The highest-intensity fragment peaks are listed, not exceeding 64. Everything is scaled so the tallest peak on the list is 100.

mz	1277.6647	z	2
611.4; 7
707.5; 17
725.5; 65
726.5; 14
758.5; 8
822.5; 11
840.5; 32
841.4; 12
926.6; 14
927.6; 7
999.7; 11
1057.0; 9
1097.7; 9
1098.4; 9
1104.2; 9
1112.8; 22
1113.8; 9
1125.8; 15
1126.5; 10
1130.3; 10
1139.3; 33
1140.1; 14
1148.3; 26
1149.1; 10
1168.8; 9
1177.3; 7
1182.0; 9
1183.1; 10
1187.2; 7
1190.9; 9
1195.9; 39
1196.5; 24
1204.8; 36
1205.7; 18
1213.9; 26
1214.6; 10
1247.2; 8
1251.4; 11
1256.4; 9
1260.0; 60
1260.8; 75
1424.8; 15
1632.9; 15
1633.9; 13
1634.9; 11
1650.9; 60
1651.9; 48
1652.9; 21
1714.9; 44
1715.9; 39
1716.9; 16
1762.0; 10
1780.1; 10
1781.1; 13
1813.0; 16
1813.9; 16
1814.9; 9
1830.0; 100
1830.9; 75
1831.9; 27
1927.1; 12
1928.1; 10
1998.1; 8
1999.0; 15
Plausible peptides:
- NSELLAFEPESIRLDDGGLHTLK [0.99]
Elemental formula: C112H180N30O38; Precursor mass error: +2.9 ppm; Bonds covered: 12 of 22; Observed mass: 2553.315 Da
Ion assignments:
611.4; 7 ?
707.5; 17 y7-H2O
725.5; 65 y7
726.5; 14 y7 13C
758.5; 8 b7-NH3
822.5; 11 y8-H2O
840.5; 32 y8
841.4; 12 y8 13C
926.6; 14 ?
927.6; 7 ?
999.7; 11 y18(2+)
1057.0; 9 ?
1097.7; 9 b20(2+)
1098.4; 9 ?
1104.2; 9 ?
1112.8; 22 y20(2+)
1113.8; 9 ?
1125.8; 15 ?
1126.5; 10 ?
1130.3; 10 ?
1139.3; 33 ?
1140.1; 14 ?
1148.3; 26 b21(2+)
1149.1; 10 ?
1168.8; 9 ?
1177.3; 7 y21(2+)
1182.0; 9 ?
1183.1; 10 ?
1187.2; 7 ?
1190.9; 9 ?
1195.9; 39 ?
1196.5; 24 ?
1204.8; 36 b22(2+)
1205.7; 18 ?
1213.9; 26 ?
1214.6; 10 ?
1247.2; 8 ?
1251.4; 11 ?
1256.4; 9 ?
1260.0; 60 ?
1260.8; 75 ?
1424.8; 15 y13
1632.9; 15 y15-H2O
1633.9; 13 ?
1634.9; 11 ?
1650.9; 60 y15
1651.9; 48 y15 13C
1652.9; 21 ?
1714.9; 44 b15
1715.9; 39 b15 13C
1716.9; 16 ?
1762.0; 10 y16-H2O
1780.1; 10 y16
1781.1; 13 y16 13C
1813.0; 16 b16-NH3
1813.9; 16 b16-NH3 13C
1814.9; 9 ?
1830.0; 100 b16
1830.9; 75 b16 13C
1831.9; 27 ?
1927.1; 12 y17
1928.1; 10 y17 13C
1998.1; 8 y18
1999.0; 15 ?

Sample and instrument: The study covers Bathymodiolus thermophilus and Bathymodiolus azoricus. Experimental condition: material: gill tissue. Proteins were subjected to digestion with trypsin. Fragment tolerance: 0.5 m/z.